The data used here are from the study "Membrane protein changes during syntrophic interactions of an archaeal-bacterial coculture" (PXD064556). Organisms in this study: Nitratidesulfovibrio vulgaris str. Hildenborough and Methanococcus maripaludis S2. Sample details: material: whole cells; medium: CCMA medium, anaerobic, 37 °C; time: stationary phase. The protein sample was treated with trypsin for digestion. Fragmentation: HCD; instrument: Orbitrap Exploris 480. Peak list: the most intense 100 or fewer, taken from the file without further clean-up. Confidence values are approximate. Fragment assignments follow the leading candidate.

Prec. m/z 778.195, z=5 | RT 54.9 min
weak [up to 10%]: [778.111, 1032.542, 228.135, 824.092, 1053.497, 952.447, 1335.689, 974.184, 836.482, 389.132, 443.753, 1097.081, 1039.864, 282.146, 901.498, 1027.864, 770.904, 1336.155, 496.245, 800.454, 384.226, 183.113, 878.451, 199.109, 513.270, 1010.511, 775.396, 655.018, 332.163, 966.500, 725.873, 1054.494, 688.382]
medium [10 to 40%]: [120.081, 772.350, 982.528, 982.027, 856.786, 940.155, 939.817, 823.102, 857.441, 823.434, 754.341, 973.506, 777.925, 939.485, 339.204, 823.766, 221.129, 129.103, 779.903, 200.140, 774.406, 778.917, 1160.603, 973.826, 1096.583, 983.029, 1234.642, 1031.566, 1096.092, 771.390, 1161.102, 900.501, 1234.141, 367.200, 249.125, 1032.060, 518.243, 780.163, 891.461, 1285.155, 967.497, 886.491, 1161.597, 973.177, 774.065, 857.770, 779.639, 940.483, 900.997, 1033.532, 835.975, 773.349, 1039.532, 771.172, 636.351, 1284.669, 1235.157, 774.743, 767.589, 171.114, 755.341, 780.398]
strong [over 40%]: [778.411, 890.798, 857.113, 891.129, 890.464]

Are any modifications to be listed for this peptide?
None to report.

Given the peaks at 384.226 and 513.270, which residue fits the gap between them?
The gap amounts to 129.044; the matching residue is glutamate (E) at residue mass 129.043.

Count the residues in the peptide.
Residue count: 34.

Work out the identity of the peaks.
y5 at 636.351, y7 at 886.491, y7(2+) at 443.753, y13(2+) at 800.454, y14(2+) at 835.975, y15(2+) at 900.501, y16(2+) at 982.027, y16(3+) at 655.018, y17(2+) at 1031.566, y18(2+) at 1096.092, y19(2+) at 1160.603, y19(3+) at 774.065, y20(2+) at 1234.141, y20(3+) at 823.102, y21(2+) at 1284.669, y21(3+) at 856.786, y22(3+) at 890.464, y23(3+) at 939.485, y24(3+) at 973.177, b2 at 228.135, b4 at 384.226, b5 at 513.270, b8 at 772.350, b4-NH3 at 367.200, b5-NH3 at 496.245, b8-H2O at 754.341, b10-H2O at 952.447, b11-H2O at 1053.497, a2 at 200.140, internal PT-CO at 171.114, internal PT at 199.109, internal TF-CO at 221.129, internal TF at 249.125, internal ESGD at 389.132, immonium F at 120.081, b8-H2O iso1 at 755.341, b8 iso1 at 773.349, y19(3+) iso1 at 774.406, y19(3+) iso2 at 774.743, y20(3+) iso1 at 823.434, y20(3+) iso2 at 823.766, y14(2+) iso1 at 836.482, y21(3+) iso1 at 857.113, y21(3+) iso2 at 857.441, y21(3+) iso3 at 857.770, y22(3+) iso1 at 890.798, y22(3+) iso2 at 891.129, y22(3+) iso3 at 891.461, y15(2+) iso1 at 900.997, y15(2+) iso2 at 901.498, y23(3+) iso1 at 939.817, y23(3+) iso2 at 940.155, y23(3+) iso3 at 940.483, y24(3+) iso1 at 973.506, y16(2+) iso1 at 982.528, y16(2+) iso2 at 983.029, y17(2+) iso1 at 1032.060, b11-H2O iso1 at 1054.494, y19(2+) iso1 at 1161.102, y19(2+) iso2 at 1161.597, y20(2+) iso1 at 1234.642

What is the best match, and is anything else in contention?
QVGVESGDPTTFTTFEEVYEATKKQLDHLFNISR, near certain, 99%